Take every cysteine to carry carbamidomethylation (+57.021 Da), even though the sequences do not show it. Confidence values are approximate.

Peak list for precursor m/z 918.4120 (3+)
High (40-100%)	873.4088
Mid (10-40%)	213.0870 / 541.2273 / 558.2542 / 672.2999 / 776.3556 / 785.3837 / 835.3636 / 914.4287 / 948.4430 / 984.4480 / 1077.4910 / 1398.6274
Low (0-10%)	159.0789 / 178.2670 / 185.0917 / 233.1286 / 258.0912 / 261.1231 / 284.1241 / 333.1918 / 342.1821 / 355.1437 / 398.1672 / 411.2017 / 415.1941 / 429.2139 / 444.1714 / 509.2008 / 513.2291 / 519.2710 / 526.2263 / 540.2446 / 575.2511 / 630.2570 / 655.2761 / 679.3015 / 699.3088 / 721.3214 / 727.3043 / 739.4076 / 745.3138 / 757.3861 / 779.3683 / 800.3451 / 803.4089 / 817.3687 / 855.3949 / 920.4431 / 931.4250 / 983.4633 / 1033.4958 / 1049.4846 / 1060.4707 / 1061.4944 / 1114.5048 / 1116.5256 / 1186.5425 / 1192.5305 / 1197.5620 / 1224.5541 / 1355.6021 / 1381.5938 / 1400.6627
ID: YPPFSENIEFMPDANQPPCWWK
Certainty: 0.99
Lower-ranked matches: none found
Intensity explained: 69%
Cleavages seen: 14 of 21
Measured neutral mass: 2752.214 Da
Matched peaks: y2 +WK at 333.1918, y3 +W at 519.2710, y4 +C at 679.3015, y5 +P at 776.3556, y6 +P at 873.4088, y8++ +NQ at 558.2542, y9 +A at 1186.5425, y11 +PD at 1398.6274, b2 +YP at 261.1231, b6 at 721.3214, b7 +N at 835.3636, b8 +I at 948.4430, b9 +E at 1077.4910, b10 +F at 1224.5541, b11 +M at 1355.6021, y7-NH3 at 984.4480, y11-NH3 at 1381.5938, b8-NH3 at 931.4250, b9-NH3 at 1060.4707, a2 at 233.1286, int(PD-CO) at 185.0917, int(PD) at 213.0870, int(PC) at 258.0912, int(PDA) at 284.1241, int(PPF) at 342.1821, int(PPC) at 355.1437, int(PDAN) at 398.1672, int(ANQP) at 411.2017, int(PPFS) at 429.2139, int(PCW) at 444.1714, int(PDANQ) at 526.2263, int(PPFSEN) at 672.2999, int(PPCWW) at 727.3043

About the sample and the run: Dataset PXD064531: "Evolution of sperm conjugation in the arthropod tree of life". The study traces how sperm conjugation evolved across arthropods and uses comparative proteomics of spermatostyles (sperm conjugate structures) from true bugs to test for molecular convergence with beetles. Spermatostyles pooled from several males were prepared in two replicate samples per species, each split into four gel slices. Sample details: organism: Cuerna striata; material: spermatostyles (pooled from several males); extract: SDS-PAGE gel slice, in-gel tryptic digest; fraction: gel slice 4. Digestion of the proteins employed trypsin. The spectra were recorded on Orbitrap Fusion Lumos.